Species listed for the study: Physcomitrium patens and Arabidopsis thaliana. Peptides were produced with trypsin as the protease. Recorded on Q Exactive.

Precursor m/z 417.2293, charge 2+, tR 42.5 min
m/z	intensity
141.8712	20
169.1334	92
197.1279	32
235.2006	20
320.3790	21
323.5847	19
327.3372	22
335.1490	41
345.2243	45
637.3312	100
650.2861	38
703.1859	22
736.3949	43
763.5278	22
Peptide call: PVYEAVR
Estimated confidence: very likely
Modified residues: none | Elemental formula: C38H60N10O11 | Calculated mass: 832.4443 Da | Mass error: -0.3 ppm | Intensity explained: 58% | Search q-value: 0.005 | Neutral mass: 832.444 Da | Stretches of unproven order: Y3-E4, A5-R7
Fragment ions:
| m/z | ion |
|---|---|
| 637.33 | y5 |
| 169.13 | a2 |
| 345.22 | y3 |
| 736.39 | y6 |
| 197.13 | b2 |